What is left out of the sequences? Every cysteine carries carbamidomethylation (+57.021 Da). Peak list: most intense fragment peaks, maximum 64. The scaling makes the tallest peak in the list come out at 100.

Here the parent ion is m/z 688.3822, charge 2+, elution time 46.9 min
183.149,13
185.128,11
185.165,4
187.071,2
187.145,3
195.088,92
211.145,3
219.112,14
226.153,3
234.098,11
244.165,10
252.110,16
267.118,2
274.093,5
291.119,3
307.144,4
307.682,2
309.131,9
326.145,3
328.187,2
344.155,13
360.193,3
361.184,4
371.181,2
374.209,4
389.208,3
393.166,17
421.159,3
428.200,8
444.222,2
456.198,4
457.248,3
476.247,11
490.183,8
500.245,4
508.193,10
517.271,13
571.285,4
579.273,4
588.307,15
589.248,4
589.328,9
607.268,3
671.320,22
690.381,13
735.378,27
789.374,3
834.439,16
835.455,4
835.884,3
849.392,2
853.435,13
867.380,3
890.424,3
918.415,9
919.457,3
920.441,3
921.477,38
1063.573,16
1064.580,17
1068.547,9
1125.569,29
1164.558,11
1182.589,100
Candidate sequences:
  ALQPIYTLSGGQK	fairly confident
Modified residues: none; Mass error: -0.6 ppm; Share of listed intensity explained: 13%; Cleavages seen: 7 of 12; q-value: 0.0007; Protein's organism: Leishmania mexicana; Precursor neutral mass: 1374.750 Da
Matched peaks:
185.13: b2+
389.21: y4+
476.25: y5+
589.33: y6+
690.38: y7+
853.44: y8+
1063.57: y10+
1064.58: y10+ isotope

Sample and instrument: The sample was sourced from Leishmania mexicana MHOM/GT/2001/U1103. Experimental condition: strain: MHOM/GT/2001/U1103 Cas9 T7; material: flagellar skeletons (axonemes) of promastigotes; genotype: parental (Cas9 T7); extract: detergent- and salt-insoluble flagellar skeleton fraction. Enzyme: trypsin. MS/MS on Q Exactive, fragmentation by HCD.